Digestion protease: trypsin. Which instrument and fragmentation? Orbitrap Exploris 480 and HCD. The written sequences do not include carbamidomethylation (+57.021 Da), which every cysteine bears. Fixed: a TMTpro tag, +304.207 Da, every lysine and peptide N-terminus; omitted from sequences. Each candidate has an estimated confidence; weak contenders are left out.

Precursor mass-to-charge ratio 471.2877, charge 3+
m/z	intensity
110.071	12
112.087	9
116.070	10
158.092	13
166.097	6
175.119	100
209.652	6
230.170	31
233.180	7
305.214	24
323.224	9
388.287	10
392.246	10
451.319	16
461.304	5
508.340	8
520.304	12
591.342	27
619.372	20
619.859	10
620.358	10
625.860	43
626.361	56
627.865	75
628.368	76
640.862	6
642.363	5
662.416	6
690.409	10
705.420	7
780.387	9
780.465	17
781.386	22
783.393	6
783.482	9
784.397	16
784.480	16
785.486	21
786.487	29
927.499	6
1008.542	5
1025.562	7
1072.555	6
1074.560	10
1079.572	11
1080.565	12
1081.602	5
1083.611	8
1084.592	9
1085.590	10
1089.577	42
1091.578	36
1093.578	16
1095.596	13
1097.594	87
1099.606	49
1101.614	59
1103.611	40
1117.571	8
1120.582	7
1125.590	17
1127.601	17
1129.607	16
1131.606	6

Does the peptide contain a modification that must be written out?
Negative.

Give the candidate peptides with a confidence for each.
SQAVKDR [probable]

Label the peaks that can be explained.
y1 175.119, b1 392.246, b2 520.304, b3 591.342, b4 690.409, b6^2+ 619.372, y1-NH3 158.092, y3-NH3 705.420, a4 662.416, R-NH3 immonium 112.087, whole tag 305.214

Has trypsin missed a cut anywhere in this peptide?
Missed cleavage count: 1; located after K5.

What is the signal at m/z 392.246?
The identity of the m/z 392.246 peak is b1: the first residue (S), charge 1+.

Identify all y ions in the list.
y1.

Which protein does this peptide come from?
Actin-related protein 2/3 complex subunit 5 (ARPC5, O15511), residues 68 to 74.